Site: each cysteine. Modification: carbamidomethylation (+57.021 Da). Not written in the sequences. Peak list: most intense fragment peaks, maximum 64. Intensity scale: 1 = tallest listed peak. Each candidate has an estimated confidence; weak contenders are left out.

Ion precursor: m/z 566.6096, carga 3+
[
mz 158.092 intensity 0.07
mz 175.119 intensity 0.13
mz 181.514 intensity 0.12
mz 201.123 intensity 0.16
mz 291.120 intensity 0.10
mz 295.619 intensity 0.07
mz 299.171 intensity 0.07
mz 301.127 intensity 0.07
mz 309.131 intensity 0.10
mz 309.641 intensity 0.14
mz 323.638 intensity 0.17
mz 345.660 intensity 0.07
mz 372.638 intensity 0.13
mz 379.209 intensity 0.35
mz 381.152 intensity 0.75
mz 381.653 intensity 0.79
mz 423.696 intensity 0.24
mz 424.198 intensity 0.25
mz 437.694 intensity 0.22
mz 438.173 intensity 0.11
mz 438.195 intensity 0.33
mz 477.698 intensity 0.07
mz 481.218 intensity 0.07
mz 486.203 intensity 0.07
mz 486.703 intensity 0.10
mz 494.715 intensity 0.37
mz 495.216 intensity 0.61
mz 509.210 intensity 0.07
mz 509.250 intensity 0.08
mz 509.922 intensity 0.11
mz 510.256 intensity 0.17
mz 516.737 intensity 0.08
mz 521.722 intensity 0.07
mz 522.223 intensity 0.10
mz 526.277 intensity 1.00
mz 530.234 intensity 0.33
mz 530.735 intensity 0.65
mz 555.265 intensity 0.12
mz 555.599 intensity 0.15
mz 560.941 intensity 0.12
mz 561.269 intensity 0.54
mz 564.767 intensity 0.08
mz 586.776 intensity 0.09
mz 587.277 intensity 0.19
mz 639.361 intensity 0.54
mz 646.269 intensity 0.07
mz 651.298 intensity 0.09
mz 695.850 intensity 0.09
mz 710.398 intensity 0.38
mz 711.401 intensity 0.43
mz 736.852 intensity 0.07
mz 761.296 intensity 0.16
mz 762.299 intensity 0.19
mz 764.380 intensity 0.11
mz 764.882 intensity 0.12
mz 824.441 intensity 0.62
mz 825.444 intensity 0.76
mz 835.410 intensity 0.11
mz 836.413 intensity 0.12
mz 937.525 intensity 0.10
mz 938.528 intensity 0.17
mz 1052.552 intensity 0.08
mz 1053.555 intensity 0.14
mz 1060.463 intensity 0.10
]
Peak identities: y(1) at 175.119, y(3) at 379.209, y(4) at 526.277, y(5) at 639.361, y(6) at 710.398, y(7) at 824.441, y(8) at 937.525, y(9) at 1052.552, b(3) at 309.131, b(4) at 438.173, b(5) at 509.210, b(6) at 646.269, b(6)²⁺ at 323.638, b(7) at 761.296, b(7)²⁺ at 381.152, b(8)²⁺ at 437.694, b(9)²⁺ at 494.715, b(10)²⁺ at 530.234, b(11)²⁺ at 586.776, y(1)-NH3 at 158.092, y(4)-NH3 at 509.250, b(3)-H2O at 291.120, b(7)-NH3²⁺ at 372.638, b(9)-NH3²⁺ at 486.203, b(10)-NH3²⁺ at 521.722, b(12)-H2O²⁺ at 651.298, a(5) at 481.218, int(INA) at 299.171
ID: GNHEAHDINALFGFR
Match probability: 0.99
PTMs: none
Theoretical neutral mass: 1696.8070 Da
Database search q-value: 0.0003
Organism: Chlamydomonas reinhardtii
Precursor neutral mass: 1696.807 Da
Stretches of unproven order: G1-H3, G13-F14

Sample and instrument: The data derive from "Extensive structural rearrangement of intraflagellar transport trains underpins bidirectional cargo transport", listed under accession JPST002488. The sample under study is from Chlamydomonas reinhardtii. The sample: strain: CC-4422 (dhc1b-3, mt+); genotype: dhc1b-3 temperature-sensitive dynein-2 heavy chain mutant; material: cilia; treatment: 34 °C for 10 hours, in situ DSSO cross-linking; medium: Tris-acetate-phosphate (TAP); extract: DSSO cross-linked peptides, size exclusion chromatography fraction; fraction: SEC B12. The proteins had been digested by trypsin. Mass spectrometer: Orbitrap Eclipse.